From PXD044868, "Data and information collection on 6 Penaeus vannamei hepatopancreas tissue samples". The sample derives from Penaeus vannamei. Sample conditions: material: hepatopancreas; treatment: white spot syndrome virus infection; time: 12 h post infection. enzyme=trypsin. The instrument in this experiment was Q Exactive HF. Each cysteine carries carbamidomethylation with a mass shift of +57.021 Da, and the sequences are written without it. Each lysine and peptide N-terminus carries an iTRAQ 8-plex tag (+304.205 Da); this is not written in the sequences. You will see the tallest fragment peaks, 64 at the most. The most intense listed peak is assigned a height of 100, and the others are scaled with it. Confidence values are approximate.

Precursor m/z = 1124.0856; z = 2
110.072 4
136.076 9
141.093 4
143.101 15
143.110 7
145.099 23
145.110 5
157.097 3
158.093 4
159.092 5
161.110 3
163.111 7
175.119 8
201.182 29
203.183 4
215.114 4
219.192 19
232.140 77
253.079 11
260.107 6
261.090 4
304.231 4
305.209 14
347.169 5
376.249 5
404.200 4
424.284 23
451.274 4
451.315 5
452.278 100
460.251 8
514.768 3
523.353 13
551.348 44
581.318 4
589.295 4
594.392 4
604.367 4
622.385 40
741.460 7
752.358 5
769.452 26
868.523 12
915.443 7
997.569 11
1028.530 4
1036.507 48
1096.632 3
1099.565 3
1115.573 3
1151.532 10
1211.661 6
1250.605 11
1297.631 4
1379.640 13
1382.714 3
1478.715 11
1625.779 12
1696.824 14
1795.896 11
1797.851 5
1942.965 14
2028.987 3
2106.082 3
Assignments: immonium Y (136.076), y1-NH3 (158.093), y1 (175.119), y2-NH3 (215.114), y2 (232.140), y3 (347.169), a1 (424.284), b1 (452.278), y4 (460.251), a2 (523.353), b2 (551.348), y5 (589.295), a3 (594.392), b3-H2O (604.367), b3 (622.385), a4 (741.460), y6 (752.358), b4 (769.452), b5 (868.523), b6 (997.569), y9 (1036.507), b7 (1096.632), precursor-NH3^2 (1115.573), y10 (1151.532), b8 (1211.661), y11 (1250.605), y12 (1379.640), b10 (1382.714), y13 (1478.715), y14 (1625.779), y15 (1696.824), y16 (1795.896)
Best hit: FVAFVEVDGNLYELDGR (confidence 99%)
Formula: C96[13C]7H155N24[15N]O31 | Monoisotopic mass: 2246.1526 Da | Mass error: +1.8 ppm | Explained intensity: 70% | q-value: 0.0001 | From protein: Ubiquitin carboxyl-terminal hydrolase (C7M84_021681, A0A3R7LP93) | Location: 126-142 | Organism: Penaeus vannamei | Observed mass: 2246.157 Da | Cleavage: one end was not made by the enzyme